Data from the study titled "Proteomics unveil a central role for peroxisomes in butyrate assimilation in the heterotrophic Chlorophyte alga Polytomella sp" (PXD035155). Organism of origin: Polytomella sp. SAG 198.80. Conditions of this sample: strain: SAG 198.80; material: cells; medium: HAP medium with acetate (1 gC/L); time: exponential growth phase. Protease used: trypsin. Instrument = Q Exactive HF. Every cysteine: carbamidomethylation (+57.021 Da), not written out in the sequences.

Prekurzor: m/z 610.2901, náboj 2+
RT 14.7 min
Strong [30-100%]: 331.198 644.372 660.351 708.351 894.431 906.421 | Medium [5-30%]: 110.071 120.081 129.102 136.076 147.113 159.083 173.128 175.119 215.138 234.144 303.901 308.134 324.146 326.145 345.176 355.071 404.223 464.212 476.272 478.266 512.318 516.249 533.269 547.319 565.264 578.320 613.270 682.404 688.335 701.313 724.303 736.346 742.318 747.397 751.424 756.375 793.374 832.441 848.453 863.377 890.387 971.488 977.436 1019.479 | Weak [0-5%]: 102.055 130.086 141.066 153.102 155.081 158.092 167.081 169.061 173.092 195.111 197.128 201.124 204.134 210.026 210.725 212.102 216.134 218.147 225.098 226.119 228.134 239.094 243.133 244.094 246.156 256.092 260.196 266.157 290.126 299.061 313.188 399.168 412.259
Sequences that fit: {"TSHWTEFPSK": "99%"}
Monoisotopic mass: 1218.5669 Da
Precursor mass error: -1.1 ppm
Share of listed intensity explained: 33%
Backbone bonds with an ion: 8 of 9
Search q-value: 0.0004
Source protein: MTHFR SAM-binding regulatory domain-containing protein (PPAR00522_LOCUS14581, A0A7S0YJX9)
Observed mass: 1218.566 Da
Order not fixed by the main ion series: T1-S2
Fragment assignments:
* 894.431 = y7
* 331.198 = y3
* 708.351 = y6
* 742.318 = b6
* 129.102 = y1-18
* 478.266 = y4
* 516.249 = y8(2+)
* 326.145 = b3
* 234.144 = y2
* 724.303 = b6-18
* 613.270 = b5
* 147.113 = y1
* 110.071 = imm H
* 308.134 = b3-18
* 120.081 = imm F
* 130.086 = y1-17
* 313.188 = y3-18
* 216.134 = y2-18
* 102.055 = imm E